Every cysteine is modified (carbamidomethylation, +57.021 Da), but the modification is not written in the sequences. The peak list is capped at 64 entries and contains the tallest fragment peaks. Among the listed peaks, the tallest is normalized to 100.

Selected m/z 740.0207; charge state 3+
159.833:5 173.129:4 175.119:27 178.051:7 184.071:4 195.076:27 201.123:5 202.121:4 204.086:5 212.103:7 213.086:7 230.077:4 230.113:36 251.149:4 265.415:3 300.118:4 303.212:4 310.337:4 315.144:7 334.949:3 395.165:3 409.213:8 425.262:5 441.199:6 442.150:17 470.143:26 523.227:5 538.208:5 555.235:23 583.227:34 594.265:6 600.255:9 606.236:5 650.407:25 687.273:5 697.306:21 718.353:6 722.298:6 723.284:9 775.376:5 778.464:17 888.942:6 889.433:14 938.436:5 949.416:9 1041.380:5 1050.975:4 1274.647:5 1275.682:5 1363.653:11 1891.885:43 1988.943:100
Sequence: TQPNLDN(deam)CPFHDQPHLKR
Confidence: 25%
Runners-up: TQPNLDNCPFHDQ(deam)PHLKR (prob. 25%)
The site of the modification is ambiguous.
Measured neutral mass: 2217.040 Da
Peak labels, assuming the first:
| m/z | ion |
|---|---|
| 1988.943 | y16 |
| 1891.885 | y15 |
| 230.113 | b2 |
| 175.119 | y1 |
| 650.407 | y5 |
| 778.464 | y6 |
| 889.433 | y14(2+) |
| 949.416 | b16-H2O(2+) |
| 213.086 | b2-NH3 |
| 212.103 | b2-H2O |
| 775.376 | y12(2+) |
| 303.212 | y2 |
| 251.149 | internal HL |
| 202.121 | a2 |

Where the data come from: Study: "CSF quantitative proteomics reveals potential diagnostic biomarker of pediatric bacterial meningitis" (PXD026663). The material is from Homo sapiens. The enzyme used for digestion was trypsin. Analysis was carried out on Q Exactive. Peaks come from MaxQuant's processed lists, in which most multiply charged fragments are given as 1+.